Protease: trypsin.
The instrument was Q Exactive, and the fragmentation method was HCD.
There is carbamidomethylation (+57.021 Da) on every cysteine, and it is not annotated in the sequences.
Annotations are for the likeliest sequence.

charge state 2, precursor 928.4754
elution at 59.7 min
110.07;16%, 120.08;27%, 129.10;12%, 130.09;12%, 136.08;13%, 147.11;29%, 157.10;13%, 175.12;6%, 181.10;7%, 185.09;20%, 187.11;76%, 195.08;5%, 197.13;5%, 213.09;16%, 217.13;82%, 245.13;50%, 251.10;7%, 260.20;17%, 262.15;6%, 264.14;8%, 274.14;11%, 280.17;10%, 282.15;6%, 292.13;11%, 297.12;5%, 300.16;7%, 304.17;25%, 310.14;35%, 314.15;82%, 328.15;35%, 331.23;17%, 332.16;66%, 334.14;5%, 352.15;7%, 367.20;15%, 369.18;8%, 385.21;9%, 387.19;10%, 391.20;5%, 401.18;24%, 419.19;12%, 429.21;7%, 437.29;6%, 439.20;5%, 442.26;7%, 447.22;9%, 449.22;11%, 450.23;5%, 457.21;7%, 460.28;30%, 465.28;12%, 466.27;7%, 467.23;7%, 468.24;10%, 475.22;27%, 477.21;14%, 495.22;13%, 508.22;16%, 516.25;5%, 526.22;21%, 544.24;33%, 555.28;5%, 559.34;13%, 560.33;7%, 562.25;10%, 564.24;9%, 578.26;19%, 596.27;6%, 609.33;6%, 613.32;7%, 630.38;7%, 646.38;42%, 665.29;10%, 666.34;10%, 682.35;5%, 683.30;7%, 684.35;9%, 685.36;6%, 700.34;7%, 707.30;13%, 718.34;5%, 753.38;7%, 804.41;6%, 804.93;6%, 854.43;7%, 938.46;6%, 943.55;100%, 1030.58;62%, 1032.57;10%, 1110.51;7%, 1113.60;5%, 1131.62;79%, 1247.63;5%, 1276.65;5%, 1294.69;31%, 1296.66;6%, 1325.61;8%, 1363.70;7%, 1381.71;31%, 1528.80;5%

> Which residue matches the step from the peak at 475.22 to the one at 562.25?
The separation is 87.03, consistent with serine (S) at residue mass 87.03.

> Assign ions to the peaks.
{"y1": 147.11, "y2": 260.20, "y3": 331.23, "y4": 460.28, "y5": 559.34, "y6": 646.38, "y9": 943.55, "y10": 1030.58, "y11": 1131.62, "y12": 1294.69, "y13": 1381.71, "y14": 1528.80, "b3": 328.15, "b4": 475.22, "b5": 562.25, "y1-H2O": 129.10, "y1-NH3": 130.09, "y4-H2O": 442.26, "y11-H2O": 1113.60, "y13-H2O": 1363.70, "y13-H2O^2": 682.35, "y15-H2O^2": 804.41, "b2-H2O": 213.09, "b3-H2O": 310.14, "b4-H2O": 457.21, "b5-H2O": 544.24, "b6-H2O": 707.30, "a3": 300.16, "a4": 447.22, "int. SP-CO": 157.10, "int. SP": 185.09, "int. VS": 187.11, "int. PF-CO": 217.13, "int. PF": 245.13, "int. SY": 251.10, "int. SPF-H2O": 314.15, "int. SPF": 332.16, "int. SYT-H2O": 334.14, "int. SYT": 352.15, "int. SPTV": 385.21, "int. TSPT": 387.19, "int. SPFS": 419.19, "int. PFSY": 495.22, "int. PFSYT": 596.27, "int. PTVSVE": 613.32, "F immonium": 120.08, "Y immonium": 136.08}

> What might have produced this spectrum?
{"[+42.0106]-TSPFSYTSPTVSVEALK": "almost certain, 99%"}

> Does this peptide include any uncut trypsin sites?
Missed sites: 0.

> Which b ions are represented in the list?
b3, b4 and b5.